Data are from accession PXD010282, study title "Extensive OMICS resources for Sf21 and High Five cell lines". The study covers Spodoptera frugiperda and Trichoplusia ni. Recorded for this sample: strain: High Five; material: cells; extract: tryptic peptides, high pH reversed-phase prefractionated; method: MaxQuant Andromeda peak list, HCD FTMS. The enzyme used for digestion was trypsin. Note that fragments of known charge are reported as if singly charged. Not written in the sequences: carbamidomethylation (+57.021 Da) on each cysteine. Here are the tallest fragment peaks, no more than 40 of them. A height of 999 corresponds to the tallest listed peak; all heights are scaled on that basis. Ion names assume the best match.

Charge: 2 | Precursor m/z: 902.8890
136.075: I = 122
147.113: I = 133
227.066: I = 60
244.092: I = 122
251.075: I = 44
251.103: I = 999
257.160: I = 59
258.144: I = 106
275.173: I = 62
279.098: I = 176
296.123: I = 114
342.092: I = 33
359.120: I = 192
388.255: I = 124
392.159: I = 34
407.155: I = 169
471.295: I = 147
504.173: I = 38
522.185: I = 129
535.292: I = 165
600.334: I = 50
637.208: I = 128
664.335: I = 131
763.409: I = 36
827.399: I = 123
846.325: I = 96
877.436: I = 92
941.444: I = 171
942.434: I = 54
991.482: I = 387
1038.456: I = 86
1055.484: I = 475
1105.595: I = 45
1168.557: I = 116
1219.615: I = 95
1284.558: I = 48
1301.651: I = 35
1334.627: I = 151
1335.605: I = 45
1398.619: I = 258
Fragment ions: [(147.113, "y1 +K"), (275.173, "y2 +Q"), (388.255, "y3 +L"), (535.292, "y4 +M[Oxidation]"), (664.335, "y5 +E"), (827.399, "y6 +Y"), (941.444, "y7 +N"), (1055.484, "y8 +N"), (1168.557, "y9 +I"), (1398.619, "y11 +DD"), (279.098, "b2 +DY"), (407.155, "b3 +Q"), (522.185, "b4 +D"), (637.208, "b5 +D"), (257.160, "y2-H2O"), (258.144, "y2-NH3"), (471.295, "y4-CH4SO"), (600.334, "y5-CH4SO"), (991.482, "y8-CH4SO"), (1038.456, "y8-NH3"), (1334.627, "y11-CH4SO"), (504.173, "b4-H2O"), (846.325, "b7-H2O"), (251.103, "a2"), (244.092, "int. QD"), (359.120, "int. QDD"), (392.159, "int. NNY"), (136.075, "immonium Y")]
Best hit: DYQDDINNYEM[Oxidation]LQK (secure)
Chemical formula: C76H113N19O30S
Calculated mass: 1803.7621 Da
Precursor error: +0.7 ppm
Intensity explained: 88%
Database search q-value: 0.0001
Source protein: RNA-binding protein 25 (LOC113506776, A0A7E5WX46)
Protein positions: 196-209
Species: Trichoplusia ni
Order not shown by the fragments: D1-Y2